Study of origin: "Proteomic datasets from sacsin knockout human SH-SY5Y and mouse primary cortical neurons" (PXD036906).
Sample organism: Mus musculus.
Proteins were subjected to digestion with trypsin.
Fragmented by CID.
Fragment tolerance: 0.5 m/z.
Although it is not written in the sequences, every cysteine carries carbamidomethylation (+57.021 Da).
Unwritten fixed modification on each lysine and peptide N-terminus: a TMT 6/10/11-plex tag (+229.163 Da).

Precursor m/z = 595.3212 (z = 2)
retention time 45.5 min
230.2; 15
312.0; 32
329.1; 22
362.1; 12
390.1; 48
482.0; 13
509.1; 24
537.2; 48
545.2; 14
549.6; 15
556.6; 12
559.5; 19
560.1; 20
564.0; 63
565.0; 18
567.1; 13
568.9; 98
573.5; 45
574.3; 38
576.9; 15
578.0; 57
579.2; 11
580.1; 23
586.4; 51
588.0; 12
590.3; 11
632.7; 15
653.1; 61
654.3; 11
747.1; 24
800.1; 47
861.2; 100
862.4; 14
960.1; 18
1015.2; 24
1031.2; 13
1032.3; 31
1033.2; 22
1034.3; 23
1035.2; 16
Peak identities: y3 +PGR 329.1 | y6 +PLN 653.1 | y7 +F 800.1 | b1 +C 390.1 | b2 +F 537.2 | b4 +PL 747.1 | b5 +N 861.2 | b7 +PG 1015.2 | a1 362.1 | a2 509.1 | parent-H2O++ 586.4 | y6 isotope 654.3 | b5 isotope 862.4
Peptide: CFPLNPGR
Confidence: 99%
Also possible: -
Molecular formula: C50[13C]4H85N14[15N]O13S
Monoisotopic mass: 1188.6277 Da
Error: +0.2 ppm
Bonds covered: 5 of 7
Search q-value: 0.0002